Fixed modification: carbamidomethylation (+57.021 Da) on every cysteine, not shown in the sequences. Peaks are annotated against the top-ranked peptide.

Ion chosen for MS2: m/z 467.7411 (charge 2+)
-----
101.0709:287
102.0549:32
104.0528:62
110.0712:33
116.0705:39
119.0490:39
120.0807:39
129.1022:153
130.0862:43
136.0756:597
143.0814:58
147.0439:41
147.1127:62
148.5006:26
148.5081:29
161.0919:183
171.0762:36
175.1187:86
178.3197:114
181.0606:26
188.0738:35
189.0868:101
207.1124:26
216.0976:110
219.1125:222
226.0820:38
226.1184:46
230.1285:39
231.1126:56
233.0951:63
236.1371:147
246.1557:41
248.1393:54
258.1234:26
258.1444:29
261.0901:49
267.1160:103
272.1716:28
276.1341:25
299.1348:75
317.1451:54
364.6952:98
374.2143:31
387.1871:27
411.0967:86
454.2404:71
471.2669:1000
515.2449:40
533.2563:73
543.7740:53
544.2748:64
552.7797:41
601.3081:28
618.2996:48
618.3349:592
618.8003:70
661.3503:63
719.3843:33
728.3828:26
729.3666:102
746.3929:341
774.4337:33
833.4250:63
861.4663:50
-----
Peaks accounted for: 471.2669 [y4] | 618.3349 [y5] | 746.3929 [y6] | 101.0709 [imm Q] | 161.0919 [a2] | 236.1371 [y4++] | 216.0976 [int SQ] | 729.3666 [y6-NH3] | 189.0868 [b2] | 175.1187 [y1] | 299.1348 [b3-H2O] | 454.2404 [y4-NH3] | 833.4250 [y7] | 317.1451 [b3] | 248.1393 [int QF-CO] | 226.1184 [int PQ] | 246.1557 [y2] | 120.0807 [imm F] | 171.0762 [b2-H2O] | 374.2143 [y3] | 601.3081 [y5-NH3] | 276.1341 [int QF]
Match: TSQFPQAR, probability 0.99
Chemical formula: C40H63N13O13
Calculated monoisotopic mass: 933.4668 Da
Precursor mass error: +0.9 ppm
Explained intensity: 55%
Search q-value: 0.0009
Observed mass: 933.468 Da
Order not shown by the fragments: none

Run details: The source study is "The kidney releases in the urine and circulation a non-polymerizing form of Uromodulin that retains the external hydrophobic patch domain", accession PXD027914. The sample: organism: Homo sapiens; method: Orbitrap Fusion Lumos, trypsin digest, EThcD. Protein cleavage by trypsin. Peptides were fragmented with HCD.